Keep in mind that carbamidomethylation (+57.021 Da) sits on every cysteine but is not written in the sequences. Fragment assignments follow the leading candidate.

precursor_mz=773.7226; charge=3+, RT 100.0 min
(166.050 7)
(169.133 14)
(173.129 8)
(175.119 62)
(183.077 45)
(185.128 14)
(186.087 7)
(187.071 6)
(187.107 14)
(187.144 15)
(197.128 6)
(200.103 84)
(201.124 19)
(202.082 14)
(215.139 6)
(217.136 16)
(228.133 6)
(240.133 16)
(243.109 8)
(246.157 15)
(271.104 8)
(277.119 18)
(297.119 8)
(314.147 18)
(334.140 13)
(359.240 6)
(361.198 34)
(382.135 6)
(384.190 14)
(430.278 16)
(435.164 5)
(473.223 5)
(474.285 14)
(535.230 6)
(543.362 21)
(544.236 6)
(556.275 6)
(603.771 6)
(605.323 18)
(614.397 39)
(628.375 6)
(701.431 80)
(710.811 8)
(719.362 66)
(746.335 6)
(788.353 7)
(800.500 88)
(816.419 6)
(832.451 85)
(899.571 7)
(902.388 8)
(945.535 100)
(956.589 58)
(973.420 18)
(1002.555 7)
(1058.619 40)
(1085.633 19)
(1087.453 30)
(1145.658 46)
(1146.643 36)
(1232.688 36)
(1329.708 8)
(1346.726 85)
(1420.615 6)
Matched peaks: 175.12 = y1 +R, 246.16 = y2 +A, 359.24 = y3 +L, 430.28 = y4 +A, 543.36 = y5 +L, 614.40 = y6 +A, 701.43 = y7 +S, 800.50 = y8 +V, 899.57 = y9 +V, 956.59 = y10 +G, 1085.63 = y11 +E, 902.39 = b9, 973.42 = b10 +A, 544.24 = b12++ +GG, 710.81 = b15++ +FEG, 1329.71 = y14-NH3, 535.23 = b12-H2O++, 185.13 = internal AL, 186.09 = internal AGG, 187.07 = internal EG, 187.11 = internal VS, 200.10 = internal GAA, 277.12 = internal FE, 334.14 = internal GFE
Interpretation: SMTGHM[+15.9949]LGAAGGFEGVVSALALAR
Probability: 0.80
Competing matches: SM[+15.9949]TGHMLGAAGGFEGVVSALALAR (0.20)
Positional isomers that this scan does not fully resolve.
Protein: 3-oxoacyl-[acyl-carrier-protein] synthase 2 (fabF, Q1D343) | Position in protein: 342-365 | Observed mass: 2318.146 Da

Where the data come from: This one is from Myxococcus xanthus DK 1622. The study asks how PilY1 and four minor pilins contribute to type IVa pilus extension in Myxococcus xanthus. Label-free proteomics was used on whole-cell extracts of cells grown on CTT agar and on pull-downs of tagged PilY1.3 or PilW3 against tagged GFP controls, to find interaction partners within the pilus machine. Recorded for this sample: strain: DK1622 derivative. Proteolytic enzyme: trypsin. The mass spectrometer used for acquisition was Q Exactive.